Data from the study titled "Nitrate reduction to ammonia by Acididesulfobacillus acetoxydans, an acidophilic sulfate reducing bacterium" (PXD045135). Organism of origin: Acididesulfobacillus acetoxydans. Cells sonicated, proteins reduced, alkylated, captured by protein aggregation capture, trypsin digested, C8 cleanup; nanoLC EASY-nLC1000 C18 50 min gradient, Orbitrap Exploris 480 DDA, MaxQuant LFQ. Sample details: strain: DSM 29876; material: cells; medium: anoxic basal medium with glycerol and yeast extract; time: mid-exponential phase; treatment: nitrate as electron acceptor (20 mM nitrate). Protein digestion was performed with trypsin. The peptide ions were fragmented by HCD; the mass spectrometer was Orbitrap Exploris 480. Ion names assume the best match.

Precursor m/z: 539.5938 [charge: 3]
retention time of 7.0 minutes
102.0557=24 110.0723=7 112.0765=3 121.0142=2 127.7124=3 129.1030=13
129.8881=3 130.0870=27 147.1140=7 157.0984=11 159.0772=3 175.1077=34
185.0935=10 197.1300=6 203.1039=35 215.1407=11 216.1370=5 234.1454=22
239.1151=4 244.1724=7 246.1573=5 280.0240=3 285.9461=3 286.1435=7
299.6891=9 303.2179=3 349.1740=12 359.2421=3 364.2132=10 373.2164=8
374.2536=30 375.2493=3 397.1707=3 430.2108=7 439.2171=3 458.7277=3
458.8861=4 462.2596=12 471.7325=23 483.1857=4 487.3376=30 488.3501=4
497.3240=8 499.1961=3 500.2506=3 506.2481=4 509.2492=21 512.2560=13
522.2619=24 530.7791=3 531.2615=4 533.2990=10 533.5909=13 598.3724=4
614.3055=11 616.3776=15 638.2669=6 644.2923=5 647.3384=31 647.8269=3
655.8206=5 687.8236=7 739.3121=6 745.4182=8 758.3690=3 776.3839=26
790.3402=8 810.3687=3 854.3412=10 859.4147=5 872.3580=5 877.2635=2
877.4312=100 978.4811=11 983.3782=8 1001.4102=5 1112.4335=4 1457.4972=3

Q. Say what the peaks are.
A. 374.2536 [y3]; 487.3376 [y4]; 130.0870 [y1-NH3]; 102.0557 [a1]; 616.3776 [y5]; 129.1030 [y1-H2O]; 533.5909 [precursor-H2O+++]; 215.1407 [a2]; 614.3055 [y10++]; 854.3412 [b7-H2O]; 364.2132 [y6-H2O++]; 299.6891 [y5-H2O++]; 745.4182 [y6]; 983.3782 [b8-H2O]; 373.2164 [y6++]; 110.0723 [immonium H]; 147.1140 [y1]; 244.1724 [y4++]; 687.8236 [y11++]; 638.2669 [b5-H2O]; 739.3121 [b6-H2O]; 655.8206 [y11-CH4SO++]; 872.3580 [b7]; 483.1857 [internal HETD]; 1112.4335 [b9-H2O]; 458.8861 [y11+++]; 598.3724 [y5-H2O]; 303.2179 [y2]

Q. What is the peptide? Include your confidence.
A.
* ELM(ox)HETDEEIARK: 0.99
Probably co-isolated: TTTENALDSK (2+), giving 203.1039 [b2]; 234.1454 [y2]; 349.1740 [y3]; 462.2596 [y4]; 533.2990 [y5]; 647.3384 [y6]; 776.3839 [y7]; 877.4312 [y8]; 978.4811 [y9]